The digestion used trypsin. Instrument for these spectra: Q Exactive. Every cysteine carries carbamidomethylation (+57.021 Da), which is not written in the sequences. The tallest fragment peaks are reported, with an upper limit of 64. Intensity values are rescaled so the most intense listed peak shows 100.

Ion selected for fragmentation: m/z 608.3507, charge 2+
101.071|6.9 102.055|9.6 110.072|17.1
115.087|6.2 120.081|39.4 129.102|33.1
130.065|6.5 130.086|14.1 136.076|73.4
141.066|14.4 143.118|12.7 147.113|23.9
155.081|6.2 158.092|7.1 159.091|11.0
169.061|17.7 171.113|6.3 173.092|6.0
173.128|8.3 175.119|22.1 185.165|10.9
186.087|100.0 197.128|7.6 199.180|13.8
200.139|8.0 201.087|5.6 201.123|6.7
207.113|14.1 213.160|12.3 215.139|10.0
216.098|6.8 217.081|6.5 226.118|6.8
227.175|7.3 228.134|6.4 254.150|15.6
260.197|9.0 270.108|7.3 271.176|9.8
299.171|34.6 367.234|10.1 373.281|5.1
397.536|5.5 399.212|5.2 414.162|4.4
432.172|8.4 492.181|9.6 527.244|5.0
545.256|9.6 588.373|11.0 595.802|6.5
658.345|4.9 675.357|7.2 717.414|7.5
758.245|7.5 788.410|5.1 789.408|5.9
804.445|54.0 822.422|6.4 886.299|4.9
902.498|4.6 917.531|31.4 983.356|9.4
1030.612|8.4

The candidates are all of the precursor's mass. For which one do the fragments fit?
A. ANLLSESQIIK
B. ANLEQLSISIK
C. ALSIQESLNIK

A, ANLLSESQIIK.

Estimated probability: 0.99
Peak identities:
101.071,imm(Q)
102.055,imm(E)
129.102,y_1-H2O
130.086,y_1-NH3
147.113,y_1
158.092,a_2
169.061,b_2-NH3
186.087,b_2
260.197,y_2
271.176,a_3
299.171,b_3
373.281,y_3
432.172,internal SESQ
588.373,y_5
717.414,y_6
804.445,y_7
917.531,y_8
1030.612,y_9